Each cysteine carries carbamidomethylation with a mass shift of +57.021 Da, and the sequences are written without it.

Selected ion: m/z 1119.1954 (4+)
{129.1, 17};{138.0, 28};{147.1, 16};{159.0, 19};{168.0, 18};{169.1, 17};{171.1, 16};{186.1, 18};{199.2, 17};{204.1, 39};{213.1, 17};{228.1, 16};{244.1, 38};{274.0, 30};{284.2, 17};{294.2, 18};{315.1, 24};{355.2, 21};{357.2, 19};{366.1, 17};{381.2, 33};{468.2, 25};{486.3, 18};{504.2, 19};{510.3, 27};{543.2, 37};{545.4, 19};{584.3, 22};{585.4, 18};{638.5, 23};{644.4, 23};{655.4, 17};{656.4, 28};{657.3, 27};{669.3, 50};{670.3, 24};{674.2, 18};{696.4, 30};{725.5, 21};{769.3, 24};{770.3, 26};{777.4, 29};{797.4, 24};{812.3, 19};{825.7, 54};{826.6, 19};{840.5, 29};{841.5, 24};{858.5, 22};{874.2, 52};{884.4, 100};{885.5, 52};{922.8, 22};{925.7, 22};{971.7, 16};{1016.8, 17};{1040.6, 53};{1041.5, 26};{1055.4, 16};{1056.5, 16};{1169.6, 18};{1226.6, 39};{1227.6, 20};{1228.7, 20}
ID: no peptide assigned
Measured neutral mass: 4472.752 Da

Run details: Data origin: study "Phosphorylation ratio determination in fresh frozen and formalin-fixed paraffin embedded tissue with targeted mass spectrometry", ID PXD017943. Species: Homo sapiens. Conditions of this sample: material: fresh frozen brain tissue; clinical group: normal brain. MS instrument: Orbitrap Fusion Lumos. Low-resolution MS/MS; allow 0.5 m/z on fragment masses.